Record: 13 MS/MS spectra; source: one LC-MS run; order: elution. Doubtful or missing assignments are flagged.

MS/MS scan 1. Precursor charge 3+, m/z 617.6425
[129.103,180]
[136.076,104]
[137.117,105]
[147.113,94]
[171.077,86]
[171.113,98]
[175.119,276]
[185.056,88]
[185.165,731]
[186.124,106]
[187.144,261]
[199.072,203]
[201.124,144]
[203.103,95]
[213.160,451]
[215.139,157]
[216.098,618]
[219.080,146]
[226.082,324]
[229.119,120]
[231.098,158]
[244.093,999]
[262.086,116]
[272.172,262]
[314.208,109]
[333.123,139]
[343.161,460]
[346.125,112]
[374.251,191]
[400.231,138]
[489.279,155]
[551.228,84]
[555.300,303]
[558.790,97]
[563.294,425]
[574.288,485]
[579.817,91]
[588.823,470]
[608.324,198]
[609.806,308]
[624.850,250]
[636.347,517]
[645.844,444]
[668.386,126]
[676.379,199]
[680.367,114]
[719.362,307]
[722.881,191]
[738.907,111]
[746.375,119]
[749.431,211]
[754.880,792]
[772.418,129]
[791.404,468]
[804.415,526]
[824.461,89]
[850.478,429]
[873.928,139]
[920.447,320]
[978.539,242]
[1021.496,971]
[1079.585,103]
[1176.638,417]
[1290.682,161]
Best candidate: NQ[+0.9840]VAM[+15.9949]NPTQTIFDAKR
Confidence: 0.70
Not ruled out: N[+0.9840]QVAM[+15.9949]NPTQTIFDAKR 0.30
What each peak is, assuming the first: 171.113 int. VA, 175.119 y1, 187.144 int. TI-28, 201.124 int. Q[+0.9840]V-28, 215.139 int. TI, 216.098 a2, 219.080 int. AM[+15.9949], 226.082 b2-18, 229.119 int. Q[+0.9840]V, 244.093 b2, 262.086 int. M[+15.9949]N, 333.123 int. AM[+15.9949]N, 343.161 b3, 374.251 y3, 489.279 y4, 579.817 y10-18^2, 588.823 y10^2, 636.347 y5, 645.844 y11^2, 719.362 y12^2, 722.881 y13-64^2, 746.375 y13-17^2, 749.431 y6, 754.880 y13^2, 772.418 y14-64^2, 804.415 y14^2, 850.478 y7, 978.539 y8, 1079.585 y9, 1176.638 y10, 1290.682 y11

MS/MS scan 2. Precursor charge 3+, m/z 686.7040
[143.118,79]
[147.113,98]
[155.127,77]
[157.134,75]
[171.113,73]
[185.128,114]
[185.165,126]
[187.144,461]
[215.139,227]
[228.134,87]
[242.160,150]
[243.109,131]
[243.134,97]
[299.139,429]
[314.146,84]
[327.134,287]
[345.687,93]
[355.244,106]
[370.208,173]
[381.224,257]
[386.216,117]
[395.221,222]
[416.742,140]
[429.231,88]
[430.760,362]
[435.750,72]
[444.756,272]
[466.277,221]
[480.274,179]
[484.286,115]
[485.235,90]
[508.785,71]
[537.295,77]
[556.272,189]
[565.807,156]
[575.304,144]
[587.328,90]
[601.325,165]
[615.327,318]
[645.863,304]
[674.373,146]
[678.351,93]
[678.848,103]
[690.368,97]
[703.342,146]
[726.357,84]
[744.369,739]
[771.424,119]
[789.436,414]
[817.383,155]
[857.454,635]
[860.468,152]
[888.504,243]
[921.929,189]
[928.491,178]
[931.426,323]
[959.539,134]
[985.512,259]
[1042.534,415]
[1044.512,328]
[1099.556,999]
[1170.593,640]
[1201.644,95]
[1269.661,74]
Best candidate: TIK[+8.0142]HDSVVAGGGAIEMELSK[+8.0142]
Confidence: 0.99
What each peak is: 143.118 int. VA-28, 155.127 y1, 157.134 int. AI-28, 171.113 int. VA, 185.128 int. AI, 187.144 a2, 215.139 b2, 228.134 int. VAG, 242.160 y2, 243.109 int. AGGG, 243.134 int. IE, 345.687 b6^2, 355.244 y3, 386.216 b7-18^2, 395.221 b7^2, 429.231 y7^2, 435.750 b8-18^2, 444.756 b8^2, 466.277 y4-18, 480.274 b9^2, 484.286 y4, 508.785 b10^2, 537.295 b11^2, 565.807 b12^2, 601.325 b13^2, 615.327 y5, 690.368 b6, 726.357 y6-18, 744.369 y6, 771.424 b7-18, 789.436 b7, 857.454 y7, 888.504 b8, 928.491 y8, 959.539 b9, 985.512 y9, 1042.534 y10, 1099.556 y11, 1170.593 y12, 1201.644 b13, 1269.661 y13

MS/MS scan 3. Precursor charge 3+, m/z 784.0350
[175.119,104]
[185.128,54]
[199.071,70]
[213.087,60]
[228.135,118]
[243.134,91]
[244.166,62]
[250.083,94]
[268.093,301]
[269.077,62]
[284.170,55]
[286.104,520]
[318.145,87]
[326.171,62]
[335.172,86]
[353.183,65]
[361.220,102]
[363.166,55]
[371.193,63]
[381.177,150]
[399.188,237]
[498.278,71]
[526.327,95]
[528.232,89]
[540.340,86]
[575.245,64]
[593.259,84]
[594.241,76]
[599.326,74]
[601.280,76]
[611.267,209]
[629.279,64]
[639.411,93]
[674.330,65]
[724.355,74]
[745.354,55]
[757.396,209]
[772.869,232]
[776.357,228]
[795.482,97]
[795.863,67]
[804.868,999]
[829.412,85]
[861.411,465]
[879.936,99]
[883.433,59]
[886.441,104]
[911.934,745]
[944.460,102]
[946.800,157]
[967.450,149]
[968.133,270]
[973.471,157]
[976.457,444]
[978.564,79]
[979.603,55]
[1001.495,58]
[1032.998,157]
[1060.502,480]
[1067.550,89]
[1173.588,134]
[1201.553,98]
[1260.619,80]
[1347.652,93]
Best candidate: [+42.0106]-ENLETLGGM[+15.9949]SSISSEGTTHSVR
Confidence: 0.75
What each peak is: 175.119 y1, 228.135 int. NL, 243.134 int. LE, 268.093 b2-18, 269.077 b2-17, 286.104 b2, 361.220 y3, 371.193 a3, 381.177 b3-18, 399.188 b3, 498.278 y4, 528.232 b4, 599.326 y5, 601.280 a5, 611.267 b5-18, 629.279 b5, 674.330 y13^2, 724.355 b6-18, 757.396 y7, 772.869 y16-64^2, 776.357 y15^2, 795.863 y16-18^2, 804.868 y16^2, 829.412 y17-64^2, 861.411 y17^2, 879.936 y18-64^2, 886.441 y8, 911.934 y18^2, 944.460 y19-64^2, 967.450 y19-18^2, 973.471 y9, 976.457 y19^2, 1032.998 y20^2, 1060.502 y10, 1173.588 y11, 1260.619 y12, 1347.652 y13

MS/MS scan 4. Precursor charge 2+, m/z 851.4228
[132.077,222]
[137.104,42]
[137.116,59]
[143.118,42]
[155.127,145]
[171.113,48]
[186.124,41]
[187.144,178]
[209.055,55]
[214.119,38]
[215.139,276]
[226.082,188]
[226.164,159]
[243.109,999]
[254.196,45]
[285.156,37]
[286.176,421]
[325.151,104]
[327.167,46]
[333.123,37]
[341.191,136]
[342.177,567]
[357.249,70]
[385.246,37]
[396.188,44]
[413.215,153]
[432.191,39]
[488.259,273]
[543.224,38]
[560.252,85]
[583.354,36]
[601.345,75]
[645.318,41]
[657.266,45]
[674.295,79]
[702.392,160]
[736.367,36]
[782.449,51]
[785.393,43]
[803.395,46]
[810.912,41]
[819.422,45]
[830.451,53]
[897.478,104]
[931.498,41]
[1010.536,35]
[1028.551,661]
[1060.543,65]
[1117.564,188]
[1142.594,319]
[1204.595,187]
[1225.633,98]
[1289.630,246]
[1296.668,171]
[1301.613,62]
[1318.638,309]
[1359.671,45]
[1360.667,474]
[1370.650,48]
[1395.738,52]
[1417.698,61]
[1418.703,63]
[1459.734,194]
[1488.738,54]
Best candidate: NQVAM[+15.9949]NPTQTIFDAK[+8.0142]
Confidence: 0.99
What each peak is: 137.116 y1-18, 143.118 int. VA-28, 155.127 y1, 171.113 int. VA, 187.144 int. TI-28, 215.139 int. TI, 226.082 b2-17, 226.164 y2, 243.109 b2, 325.151 b3-17, 327.167 int. PTQ, 333.123 int. AM[+15.9949]N, 341.191 y3, 342.177 b3, 396.188 b4-17, 413.215 b4, 432.191 int. VAM[+15.9949]N, 488.259 y4, 543.224 b5-17, 560.252 b5, 601.345 y5, 645.318 y11^2, 657.266 b6-17, 674.295 b6, 702.392 y6, 785.393 y14-18^2, 819.422 precursor-64^2, 830.451 y7, 931.498 y8, 1010.536 y9-18, 1028.551 y9, 1142.594 y10, 1225.633 y11-64, 1289.630 y11, 1296.668 y12-64, 1360.667 y12, 1395.738 y13-64, 1459.734 y13

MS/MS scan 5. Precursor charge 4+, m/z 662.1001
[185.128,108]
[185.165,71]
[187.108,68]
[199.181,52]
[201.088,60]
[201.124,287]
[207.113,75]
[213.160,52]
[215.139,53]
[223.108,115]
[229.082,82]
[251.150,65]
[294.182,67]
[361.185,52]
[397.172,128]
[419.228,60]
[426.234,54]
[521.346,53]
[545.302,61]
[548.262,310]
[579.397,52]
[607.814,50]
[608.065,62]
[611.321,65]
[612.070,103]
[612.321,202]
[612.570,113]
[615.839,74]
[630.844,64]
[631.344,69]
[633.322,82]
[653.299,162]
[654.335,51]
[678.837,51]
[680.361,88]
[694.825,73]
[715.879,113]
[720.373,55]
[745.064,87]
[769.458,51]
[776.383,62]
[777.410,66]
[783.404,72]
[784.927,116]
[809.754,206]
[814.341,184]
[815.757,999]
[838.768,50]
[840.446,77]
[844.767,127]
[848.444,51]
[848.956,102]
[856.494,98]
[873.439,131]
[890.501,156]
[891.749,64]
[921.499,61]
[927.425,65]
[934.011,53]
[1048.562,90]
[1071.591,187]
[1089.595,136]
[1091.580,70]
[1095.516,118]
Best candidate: LSPN[+0.9840]HTQGLQLQTHPNVDKELFK
Confidence: 0.70
Not ruled out: LSPNHTQ[+0.9840]GLQLQTHPNVDKELFK 0.10; LSPNHTQGLQLQTHPNVDKELFK via the M+1 peak 0.05
What each peak is, assuming the first: 201.124 b2, 294.182 y2, 545.302 y9^2, 612.070 y21^4, 612.321 y21^4+i, 612.570 y21^4+2i, 745.064 y19^3, 783.404 y20^3, 784.927 y13^2, 815.757 y21^3, 840.446 y14-17^2, 844.767 y22^3, 848.956 y14^2, 934.011 y16^2, 1048.562 y18^2, 1071.591 y9-18, 1089.595 y9

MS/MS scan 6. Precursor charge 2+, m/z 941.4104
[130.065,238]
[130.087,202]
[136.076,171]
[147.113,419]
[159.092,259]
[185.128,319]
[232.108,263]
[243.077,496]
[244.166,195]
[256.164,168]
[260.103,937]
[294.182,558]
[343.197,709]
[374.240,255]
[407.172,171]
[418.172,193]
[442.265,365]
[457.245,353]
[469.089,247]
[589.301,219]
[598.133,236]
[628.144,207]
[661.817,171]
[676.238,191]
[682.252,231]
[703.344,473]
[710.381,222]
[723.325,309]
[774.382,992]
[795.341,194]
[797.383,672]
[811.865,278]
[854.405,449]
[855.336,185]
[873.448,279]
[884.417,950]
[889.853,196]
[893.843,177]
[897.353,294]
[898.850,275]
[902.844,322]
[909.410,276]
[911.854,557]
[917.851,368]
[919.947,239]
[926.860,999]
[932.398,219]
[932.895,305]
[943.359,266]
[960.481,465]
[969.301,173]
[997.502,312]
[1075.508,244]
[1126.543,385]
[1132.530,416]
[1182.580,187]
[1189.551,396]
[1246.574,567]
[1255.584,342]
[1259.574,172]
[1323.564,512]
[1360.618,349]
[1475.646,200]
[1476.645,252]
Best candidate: GSDWLGDQ[+0.9840]DAIHYM[+15.9949]TR
Confidence: 0.30
What each peak is: 136.076 imm Y, 159.092 imm W, 723.325 y5, 811.865 y13^2, 909.410 precursor-64^2, 932.398 precursor-18^2, 932.895 precursor-17^2, 1323.564 y11

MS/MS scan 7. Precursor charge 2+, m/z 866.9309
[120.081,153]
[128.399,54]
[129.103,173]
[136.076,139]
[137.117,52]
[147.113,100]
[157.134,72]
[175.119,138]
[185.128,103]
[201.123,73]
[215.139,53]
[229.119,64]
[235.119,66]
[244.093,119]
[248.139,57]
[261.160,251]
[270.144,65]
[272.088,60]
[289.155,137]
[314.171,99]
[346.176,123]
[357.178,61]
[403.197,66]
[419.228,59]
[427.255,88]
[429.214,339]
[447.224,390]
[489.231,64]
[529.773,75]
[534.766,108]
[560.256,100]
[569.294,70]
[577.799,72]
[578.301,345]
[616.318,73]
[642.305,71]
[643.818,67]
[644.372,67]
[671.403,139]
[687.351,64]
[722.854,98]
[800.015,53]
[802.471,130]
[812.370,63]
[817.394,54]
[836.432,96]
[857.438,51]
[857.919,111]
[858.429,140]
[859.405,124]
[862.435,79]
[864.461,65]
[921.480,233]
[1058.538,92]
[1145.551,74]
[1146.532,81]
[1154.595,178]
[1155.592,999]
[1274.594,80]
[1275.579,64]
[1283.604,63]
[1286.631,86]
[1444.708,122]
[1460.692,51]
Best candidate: [+26.0157]-VYGTMPHGGYGLGLER
Confidence: 0.35
What each peak is: 136.076 imm Y, 175.119 y1, 235.119 int. PH, 261.160 a2, 289.155 b2, 346.176 b3, 419.228 a4, 429.214 b4-18, 447.224 b4, 529.773 y10^2, 560.256 b5-18, 569.294 y11-18^2, 578.301 y11^2, 643.818 y12^2, 644.372 y6, 722.854 y14^2, 812.370 b7, 857.919 precursor-18^2, 864.461 y8, 921.480 y9, 1058.538 y10, 1155.592 y11, 1286.631 y12, 1444.708 y14

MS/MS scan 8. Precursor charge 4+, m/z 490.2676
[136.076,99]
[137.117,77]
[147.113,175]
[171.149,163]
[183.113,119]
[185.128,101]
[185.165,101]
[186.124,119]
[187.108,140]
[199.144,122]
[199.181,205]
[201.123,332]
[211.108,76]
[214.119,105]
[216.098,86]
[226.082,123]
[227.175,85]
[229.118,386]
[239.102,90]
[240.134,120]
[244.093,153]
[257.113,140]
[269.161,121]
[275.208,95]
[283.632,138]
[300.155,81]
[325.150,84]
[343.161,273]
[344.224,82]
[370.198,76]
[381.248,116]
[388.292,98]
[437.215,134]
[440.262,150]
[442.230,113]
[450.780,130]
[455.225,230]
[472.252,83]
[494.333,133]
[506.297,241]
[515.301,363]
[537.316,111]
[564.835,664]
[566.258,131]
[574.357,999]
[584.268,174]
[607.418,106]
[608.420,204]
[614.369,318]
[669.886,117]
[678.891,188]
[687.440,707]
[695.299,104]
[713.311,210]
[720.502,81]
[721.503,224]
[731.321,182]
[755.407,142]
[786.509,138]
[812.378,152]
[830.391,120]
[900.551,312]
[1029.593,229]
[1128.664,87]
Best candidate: EKNTQ[+0.9840]EVVENVIGELKK
Confidence: 0.90
Not ruled out: EKN[+0.9840]TQEVVENVIGELKK 0.05
What each peak is, assuming the first: 147.113 y1, 171.149 int. VV-28, 186.124 int. NV-28, 199.144 int. VV, 201.123 int. EV-28, 211.108 int. EV-18, 214.119 int. NV, 216.098 int. NT, 226.082 int. EN-18, 229.118 int. EV, 240.134 b2-18, 244.093 int. EN, 275.208 y2, 300.155 int. IGE, 325.150 int. VEN-18, 343.161 int. VEN, 344.224 y6^2, 388.292 y3, 442.230 int. VVEN, 450.780 y8^2, 455.225 b4-18, 506.297 y9-18^2, 515.301 y9^2, 564.835 y10^2, 574.357 y5, 584.268 b5-18, 614.369 y11^2, 669.886 y12-18^2, 678.891 y12^2, 687.440 y6, 713.311 b6-18, 731.321 b6, 786.509 y7, 812.378 b7-18, 830.391 b7, 900.551 y8, 1029.593 y9, 1128.664 y10

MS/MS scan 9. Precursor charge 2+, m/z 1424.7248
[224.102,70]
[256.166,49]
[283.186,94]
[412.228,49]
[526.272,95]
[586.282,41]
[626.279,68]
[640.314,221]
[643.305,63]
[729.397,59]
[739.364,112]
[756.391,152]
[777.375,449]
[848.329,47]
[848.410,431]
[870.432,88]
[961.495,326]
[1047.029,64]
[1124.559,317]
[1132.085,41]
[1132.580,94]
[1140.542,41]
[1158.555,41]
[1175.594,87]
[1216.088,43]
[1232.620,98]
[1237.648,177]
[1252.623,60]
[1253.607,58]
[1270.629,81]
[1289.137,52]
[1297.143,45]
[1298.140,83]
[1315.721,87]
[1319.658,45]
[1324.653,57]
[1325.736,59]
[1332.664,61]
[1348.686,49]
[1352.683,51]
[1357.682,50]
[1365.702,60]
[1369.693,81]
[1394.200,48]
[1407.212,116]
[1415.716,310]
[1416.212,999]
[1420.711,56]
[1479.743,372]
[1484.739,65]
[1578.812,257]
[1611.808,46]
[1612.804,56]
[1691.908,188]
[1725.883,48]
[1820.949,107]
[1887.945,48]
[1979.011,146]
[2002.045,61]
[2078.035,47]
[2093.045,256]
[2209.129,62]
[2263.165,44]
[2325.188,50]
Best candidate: ALAENSGINGTEIVNQLYLAHNNEAGK[+8.0142]
Confidence: 0.99
What each peak is: 256.166 b3, 283.186 y3, 412.228 y4, 526.272 y5, 586.282 b6, 626.279 b7-17, 640.314 y6, 643.305 b7, 739.364 b8-17, 756.391 b8, 777.375 y7, 848.410 y8, 870.432 b9, 961.495 y9, 1047.029 y19^2, 1124.559 y10, 1132.085 y21^2, 1132.580 y21^2+i, 1175.594 y22^2, 1232.620 y23^2, 1237.648 y11, 1252.623 b13-18, 1253.607 b13-17, 1270.629 b13, 1297.143 y24^2, 1332.664 y25^2, 1348.686 y12-17, 1352.683 b14-17, 1365.702 y12, 1369.693 b14, 1415.716 precursor-18^2, 1416.212 precursor-17^2, 1479.743 y13, 1578.812 y14, 1611.808 b16, 1612.804 b16+i, 1691.908 y15, 1820.949 y16, 1887.945 b18, 1979.011 y18, 2093.045 y19, 2209.129 b21, 2263.165 y21

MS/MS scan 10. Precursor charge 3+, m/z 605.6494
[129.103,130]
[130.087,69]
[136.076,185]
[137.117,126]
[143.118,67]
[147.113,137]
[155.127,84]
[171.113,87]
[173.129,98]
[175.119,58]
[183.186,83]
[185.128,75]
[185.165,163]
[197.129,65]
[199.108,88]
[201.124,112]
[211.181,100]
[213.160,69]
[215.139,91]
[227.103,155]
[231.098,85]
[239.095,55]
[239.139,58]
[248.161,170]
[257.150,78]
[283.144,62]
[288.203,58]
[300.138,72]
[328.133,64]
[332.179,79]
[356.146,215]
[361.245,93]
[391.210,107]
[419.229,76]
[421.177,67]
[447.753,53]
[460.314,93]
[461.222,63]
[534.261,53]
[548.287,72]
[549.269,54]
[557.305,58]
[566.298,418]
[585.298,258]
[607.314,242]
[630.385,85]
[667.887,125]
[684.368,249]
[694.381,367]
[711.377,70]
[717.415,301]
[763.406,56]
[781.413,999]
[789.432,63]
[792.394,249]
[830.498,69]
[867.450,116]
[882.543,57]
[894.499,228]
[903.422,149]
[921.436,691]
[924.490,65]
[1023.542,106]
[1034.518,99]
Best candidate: [+42.0106]-KTFFPEEISSM[+15.9949]VLTK
Confidence: 0.85
What each peak is: 129.103 y1-18, 130.087 y1-17, 143.118 a1, 147.113 y1, 171.113 b1, 173.129 int. IS-28, 185.165 int. VL-28, 197.129 int. LT-18, 199.108 int. PE-28, 201.124 int. IS, 213.160 int. VL, 215.139 int. LT, 227.103 int. PE, 248.161 y2, 332.179 b5^2, 356.146 int. PEE, 361.245 y3, 391.210 y7^2, 419.229 b3, 421.177 int. SSM[+15.9949]V, 447.753 y8^2, 460.314 y4, 461.222 b7^2, 548.287 b4-18, 549.269 b4-17, 566.298 b4, 630.385 y6-64, 694.381 y6, 717.415 y7-64, 763.406 y7-18, 781.413 y7, 792.394 b6, 830.498 y8-64, 894.499 y8, 903.422 b7-18, 921.436 b7, 1023.542 y9, 1034.518 b8

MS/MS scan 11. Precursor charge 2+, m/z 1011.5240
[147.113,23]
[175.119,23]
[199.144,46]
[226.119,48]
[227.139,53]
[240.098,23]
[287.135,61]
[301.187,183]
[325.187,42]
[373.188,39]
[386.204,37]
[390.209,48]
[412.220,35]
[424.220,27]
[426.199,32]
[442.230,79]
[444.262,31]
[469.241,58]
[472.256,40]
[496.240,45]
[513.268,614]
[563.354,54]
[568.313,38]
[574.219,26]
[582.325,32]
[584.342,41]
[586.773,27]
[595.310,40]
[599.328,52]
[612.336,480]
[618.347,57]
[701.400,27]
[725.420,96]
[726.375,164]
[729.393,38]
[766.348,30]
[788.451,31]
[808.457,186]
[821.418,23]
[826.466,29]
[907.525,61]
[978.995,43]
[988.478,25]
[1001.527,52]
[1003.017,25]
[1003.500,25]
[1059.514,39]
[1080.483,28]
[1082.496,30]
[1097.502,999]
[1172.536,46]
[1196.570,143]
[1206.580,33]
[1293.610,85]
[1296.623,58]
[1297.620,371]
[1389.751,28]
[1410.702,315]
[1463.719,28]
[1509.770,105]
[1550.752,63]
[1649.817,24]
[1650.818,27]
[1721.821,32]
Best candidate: [+26.0157]-TVTNAVITVPAYFNDSQR
Confidence: 0.85
What each peak is: 175.119 y1, 199.144 a2, 227.139 b2, 287.135 int. TNA, 373.188 y3-17, 386.204 int. VTNA, 390.209 y3, 424.220 b4-18, 442.230 b4, 496.240 b5-17, 513.268 b5, 584.342 a6, 595.310 b6-17, 612.336 b6, 725.420 b7, 766.348 y6, 808.457 b8-18, 826.466 b8, 907.525 b9-18, 1080.483 y9-17, 1097.502 y9, 1196.570 y10, 1297.620 y11, 1410.702 y12, 1509.770 y13

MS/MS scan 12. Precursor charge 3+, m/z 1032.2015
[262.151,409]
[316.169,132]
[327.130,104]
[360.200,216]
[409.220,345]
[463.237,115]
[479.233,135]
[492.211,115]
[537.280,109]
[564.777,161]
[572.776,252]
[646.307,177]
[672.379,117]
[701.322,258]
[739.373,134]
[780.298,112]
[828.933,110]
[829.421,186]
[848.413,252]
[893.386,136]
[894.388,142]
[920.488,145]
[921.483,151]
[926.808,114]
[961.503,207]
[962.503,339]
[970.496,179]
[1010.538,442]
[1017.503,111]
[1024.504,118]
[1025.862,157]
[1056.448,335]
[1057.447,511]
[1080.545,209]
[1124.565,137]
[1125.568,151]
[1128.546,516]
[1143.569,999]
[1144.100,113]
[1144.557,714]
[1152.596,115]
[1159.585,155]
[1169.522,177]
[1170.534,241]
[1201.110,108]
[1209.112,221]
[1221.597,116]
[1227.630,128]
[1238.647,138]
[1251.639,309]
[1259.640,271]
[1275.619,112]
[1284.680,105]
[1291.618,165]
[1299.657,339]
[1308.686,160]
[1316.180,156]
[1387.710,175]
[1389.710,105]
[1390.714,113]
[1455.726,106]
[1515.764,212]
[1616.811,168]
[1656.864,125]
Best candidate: LAMFLTDSNNIKEVLLFPAM[+15.9949]KPEDANR via the M+1 peak
Confidence: 0.90
What each peak is: 316.169 b3, 360.200 y3, 463.237 b4, 572.776 y10^2, 646.307 y11^2, 701.322 y6, 739.373 b13^2, 829.421 y7, 926.808 y24^3, 970.496 y25^3, 1010.538 precursor-64^3, 1025.862 precursor-18^3, 1080.545 y10-64, 1124.565 b20-17^2, 1144.557 y10, 1209.112 y21^2, 1227.630 y22-64^2, 1259.640 y22^2, 1291.618 y11, 1316.180 y23^2, 1389.710 y24^2

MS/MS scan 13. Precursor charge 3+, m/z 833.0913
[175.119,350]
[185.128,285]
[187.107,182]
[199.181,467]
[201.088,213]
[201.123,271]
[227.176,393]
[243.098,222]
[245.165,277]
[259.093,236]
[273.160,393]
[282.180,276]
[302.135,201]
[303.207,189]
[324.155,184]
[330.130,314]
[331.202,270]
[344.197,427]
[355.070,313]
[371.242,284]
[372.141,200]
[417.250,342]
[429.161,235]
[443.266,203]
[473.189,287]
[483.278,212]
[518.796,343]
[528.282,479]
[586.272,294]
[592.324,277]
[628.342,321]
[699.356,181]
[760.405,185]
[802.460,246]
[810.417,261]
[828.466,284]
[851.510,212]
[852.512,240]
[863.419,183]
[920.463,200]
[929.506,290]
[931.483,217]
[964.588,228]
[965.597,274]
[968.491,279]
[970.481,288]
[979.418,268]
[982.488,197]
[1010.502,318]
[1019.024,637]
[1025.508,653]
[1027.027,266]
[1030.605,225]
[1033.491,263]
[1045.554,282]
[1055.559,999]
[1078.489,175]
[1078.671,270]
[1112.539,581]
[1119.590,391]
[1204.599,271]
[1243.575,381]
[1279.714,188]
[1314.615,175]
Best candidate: [+26.0157]-VFAVSGPVVTAEAMSGSAMYELVR
Confidence: 0.40
What each peak is: 175.119 y1, 245.165 a2, 273.160 b2, 302.135 int. TAE, 344.197 b3, 443.266 b4, 810.417 y6, 968.491 y8, 1025.508 y9, 1112.539 y10, 1243.575 y11, 1314.615 y12

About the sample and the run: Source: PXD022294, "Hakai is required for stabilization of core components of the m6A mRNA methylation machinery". Organism(s): Drosophila melanogaster. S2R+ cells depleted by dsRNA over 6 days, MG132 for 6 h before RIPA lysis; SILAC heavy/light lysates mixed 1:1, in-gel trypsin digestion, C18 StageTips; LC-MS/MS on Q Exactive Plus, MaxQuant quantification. Sample conditions: strain: S2R+; material: cells; silac mix: Hakai knockdown (heavy) vs lacZ control knockdown (light), forward. For digestion, trypsin was used. Acquired on Q Exactive Plus with HCD.